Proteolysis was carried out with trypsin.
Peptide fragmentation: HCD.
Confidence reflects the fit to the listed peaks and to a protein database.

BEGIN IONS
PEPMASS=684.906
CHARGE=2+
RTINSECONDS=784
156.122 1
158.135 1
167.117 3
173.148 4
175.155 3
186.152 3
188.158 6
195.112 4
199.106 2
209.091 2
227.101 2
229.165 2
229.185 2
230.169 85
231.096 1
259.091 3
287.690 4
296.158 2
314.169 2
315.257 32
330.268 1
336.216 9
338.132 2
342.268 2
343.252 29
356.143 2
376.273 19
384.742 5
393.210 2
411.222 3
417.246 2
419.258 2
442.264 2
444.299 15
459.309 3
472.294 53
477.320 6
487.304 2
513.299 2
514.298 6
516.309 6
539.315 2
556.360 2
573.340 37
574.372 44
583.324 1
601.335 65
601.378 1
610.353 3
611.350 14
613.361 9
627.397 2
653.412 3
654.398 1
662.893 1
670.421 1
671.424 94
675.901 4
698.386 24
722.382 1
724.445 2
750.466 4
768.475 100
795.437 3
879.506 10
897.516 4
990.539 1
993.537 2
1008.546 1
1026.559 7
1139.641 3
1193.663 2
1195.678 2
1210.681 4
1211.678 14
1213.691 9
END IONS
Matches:
- (tmt)-IEEPPPTK(tmt) 99%
Mods: a TMT 6/10/11-plex tag on the N-terminus and a TMT 6/10/11-plex tag on K8; Monoisotopic mass: 1367.8066 Da; Share of listed intensity explained: 84%; Neutral mass: 1367.797 Da; Order not shown by the fragments: none
Fragment ions:
376.273 → y1
477.320 → y2
574.372 → y3
671.424 → y4
336.216 → y4^2
768.475 → y5
384.742 → y5^2
897.516 → y6
1026.559 → y7
343.252 → b1
472.294 → b2
601.335 → b3
698.386 → b4
795.437 → b5
993.537 → b7
459.309 → y2-18
556.360 → y3-18
653.412 → y4-18
654.398 → y4-17
750.466 → y5-18
879.506 → y6-18
1008.546 → y7-18
583.324 → b3-18
315.257 → a1
444.299 → a2
573.340 → a3
675.901 → parent-18^2
167.117 → internal PP-28
195.112 → internal PP
199.106 → internal PT
209.091 → internal EP-18
227.101 → internal EP
231.096 → internal EE-28
259.091 → internal EE
296.158 → internal PPT
338.132 → internal EEP-18
356.143 → internal EEP
393.210 → internal PPPT
230.169 → whole tag